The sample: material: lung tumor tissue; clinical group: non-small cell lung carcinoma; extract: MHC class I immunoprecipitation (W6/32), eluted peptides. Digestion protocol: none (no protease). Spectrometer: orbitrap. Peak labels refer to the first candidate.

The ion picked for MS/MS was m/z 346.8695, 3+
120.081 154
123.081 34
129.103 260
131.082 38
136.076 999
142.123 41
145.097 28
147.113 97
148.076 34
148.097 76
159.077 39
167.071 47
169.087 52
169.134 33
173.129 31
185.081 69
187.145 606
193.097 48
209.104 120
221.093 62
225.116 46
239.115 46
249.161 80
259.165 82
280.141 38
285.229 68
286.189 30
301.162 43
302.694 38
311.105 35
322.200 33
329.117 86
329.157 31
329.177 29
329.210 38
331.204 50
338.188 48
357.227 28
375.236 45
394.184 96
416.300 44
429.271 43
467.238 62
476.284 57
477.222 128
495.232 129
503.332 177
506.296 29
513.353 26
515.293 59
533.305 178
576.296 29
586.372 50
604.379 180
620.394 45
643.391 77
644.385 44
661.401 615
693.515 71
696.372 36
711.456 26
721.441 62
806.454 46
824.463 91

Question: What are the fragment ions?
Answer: 136.076 Imm-Y, 661.401 y6, 187.145 a2, 129.103 y1-H2O, 604.379 y5, 503.332 y4, 147.113 y1, 824.463 y7, 643.391 y6-H2O, 221.093 internal-YG, 331.204 y6^2, 586.372 y5-H2O, 193.097 internal-YG-CO, 806.454 y7-H2O, 416.300 y3, 159.077 internal-GT, 131.082 internal-GT-CO, 302.694 y5^2, 322.200 y6-H2O^2, 286.189 y2-NH3, 357.227 internal-SIR

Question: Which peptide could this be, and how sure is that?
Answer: TLYGTSIRK
Certainty: 99%